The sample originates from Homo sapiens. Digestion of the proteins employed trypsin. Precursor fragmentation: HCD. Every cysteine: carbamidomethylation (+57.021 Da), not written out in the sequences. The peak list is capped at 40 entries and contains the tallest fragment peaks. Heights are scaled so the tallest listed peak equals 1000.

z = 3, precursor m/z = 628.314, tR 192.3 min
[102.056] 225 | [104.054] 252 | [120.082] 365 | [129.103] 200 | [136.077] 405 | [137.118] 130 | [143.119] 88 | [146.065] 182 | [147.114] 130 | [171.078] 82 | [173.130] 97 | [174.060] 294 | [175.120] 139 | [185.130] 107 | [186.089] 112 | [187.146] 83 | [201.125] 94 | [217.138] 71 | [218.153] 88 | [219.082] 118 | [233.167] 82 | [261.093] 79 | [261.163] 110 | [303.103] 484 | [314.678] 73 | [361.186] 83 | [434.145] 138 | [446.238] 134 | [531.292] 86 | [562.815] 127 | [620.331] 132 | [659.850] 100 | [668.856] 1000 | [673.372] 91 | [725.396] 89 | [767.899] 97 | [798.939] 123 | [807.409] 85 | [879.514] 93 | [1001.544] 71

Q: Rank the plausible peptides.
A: [+42.0106]-MEMLPDTTGKGALMFAK [99%]

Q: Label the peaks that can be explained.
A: 102.056 E immonium, 104.054 M immonium, 120.082 F immonium, 129.103 y1-H2O, 146.065 a1, 147.114 y1, 174.060 b1, 185.130 int AL, 201.125 y2-NH3, 218.153 y2, 261.093 int EM, 303.103 b2, 434.145 b3, 562.815 y11 2+, 620.331 y12 2+, 659.850 y13-H2O 2+, 668.856 y13 2+, 725.396 y14 2+

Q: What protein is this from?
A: Synaptopodin-2 (SYNPO2, Q9UMS6), residues 481 to 497.

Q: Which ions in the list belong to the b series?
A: b1, b2 and b3.

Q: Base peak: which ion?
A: m/z 668.856 is due to y13 2+, that is, the last 13 residues (PDTTGKGALMFAK), charge 2+.